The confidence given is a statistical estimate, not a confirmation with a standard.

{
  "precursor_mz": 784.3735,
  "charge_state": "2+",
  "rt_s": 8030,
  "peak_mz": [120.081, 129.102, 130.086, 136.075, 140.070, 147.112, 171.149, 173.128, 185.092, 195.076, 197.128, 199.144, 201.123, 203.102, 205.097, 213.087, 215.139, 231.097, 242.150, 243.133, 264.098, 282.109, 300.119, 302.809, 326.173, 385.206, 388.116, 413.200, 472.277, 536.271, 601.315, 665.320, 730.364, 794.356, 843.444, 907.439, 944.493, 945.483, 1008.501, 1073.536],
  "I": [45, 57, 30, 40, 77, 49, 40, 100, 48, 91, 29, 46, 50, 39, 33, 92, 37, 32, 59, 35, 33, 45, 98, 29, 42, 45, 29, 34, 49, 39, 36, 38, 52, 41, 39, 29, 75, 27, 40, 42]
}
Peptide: ETSLETLEEM[+15.9949]LEK
Conf.: firm
Elemental formula: C65H110N14O28S; Theoretical neutral mass: 1566.7335 Da; Intensity explained: 45%; Backbone bonds with an ion: 7 of 12; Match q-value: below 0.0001; Measured neutral mass: 1566.732 Da
Labelled peaks: y1-H2O = 129.102 | y1-NH3 = 130.086 | y1 = 147.112 | a2 = 203.102 | b2-H2O = 213.087 | b2 = 231.097 | b3-H2O = 300.119 | b4-H2O = 413.200 | y4-CH4SO = 472.277 | y4 = 536.271 | y5-CH4SO = 601.315 | y5 = 665.320 | y6 = 794.356 | y7-CH4SO = 843.444 | y7 = 907.439 | y8-CH4SO = 944.493 | y8 = 1008.501 | y9-CH4SO = 1073.536

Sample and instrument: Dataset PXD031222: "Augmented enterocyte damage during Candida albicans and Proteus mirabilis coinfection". The study covers Candida albicans and Proteus mirabilis HI4320. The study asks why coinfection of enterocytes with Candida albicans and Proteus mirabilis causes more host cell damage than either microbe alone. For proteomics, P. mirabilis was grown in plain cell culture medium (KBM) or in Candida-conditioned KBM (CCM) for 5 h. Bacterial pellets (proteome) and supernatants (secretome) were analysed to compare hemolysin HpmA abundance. Experimental condition: strain: HI4320; medium: KBM cell culture medium; treatment: none (unconditioned medium); time: 5 h. Proteolysis was carried out with trypsin. Instrument for these spectra: Q Exactive HF.